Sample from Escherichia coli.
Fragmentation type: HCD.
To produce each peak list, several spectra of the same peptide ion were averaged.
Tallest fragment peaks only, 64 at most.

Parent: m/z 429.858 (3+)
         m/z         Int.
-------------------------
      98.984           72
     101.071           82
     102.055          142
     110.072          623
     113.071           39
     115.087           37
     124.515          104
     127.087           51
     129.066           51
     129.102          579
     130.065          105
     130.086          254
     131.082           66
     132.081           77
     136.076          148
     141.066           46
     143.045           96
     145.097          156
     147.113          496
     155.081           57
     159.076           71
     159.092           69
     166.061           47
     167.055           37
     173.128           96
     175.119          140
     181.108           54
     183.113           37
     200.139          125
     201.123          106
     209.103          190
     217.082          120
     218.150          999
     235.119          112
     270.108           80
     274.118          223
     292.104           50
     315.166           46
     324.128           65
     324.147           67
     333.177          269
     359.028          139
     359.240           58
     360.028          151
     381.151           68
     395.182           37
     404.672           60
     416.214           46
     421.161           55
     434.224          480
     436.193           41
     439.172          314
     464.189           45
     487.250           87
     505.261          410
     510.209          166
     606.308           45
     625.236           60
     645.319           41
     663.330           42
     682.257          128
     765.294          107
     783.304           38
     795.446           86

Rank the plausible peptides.
DWHAN(deam)GTATDAK
Assignment confidence: confident, 99%

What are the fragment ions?
218.150  y2
110.072  H immonium
129.102  y1-H2O
147.113  y1
434.224  y4
505.261  y5
439.172  b3
333.177  y3
130.086  y1-NH3
274.118  a2
209.103  y4-NH3++
510.209  b4
682.257  b6
200.139  y2-H2O
217.082  internal TD
765.294  b7-H2O
201.123  y2-NH3
487.250  y5-H2O
159.076  internal GT
159.092  W immonium
381.151  internal HAN(deam)G
324.147  internal WH
131.082  internal GT-CO
324.128  internal HAN(deam)
625.236  b5
421.161  b3-H2O
416.214  y4-H2O
315.166  y3-H2O
141.066  internal GT-H2O
606.308  y6
663.330  y7
645.319  y7-H2O
783.304  b7
395.182  internal WHA

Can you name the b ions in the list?
b3, b4, b5, b6 and b7.

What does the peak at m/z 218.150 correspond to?
The ion observed at m/z 218.150 is y2. It represents the last 2 residues (AK), charge 1+.

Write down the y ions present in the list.
y1, y2, y3, y4, y5, y6 and y7.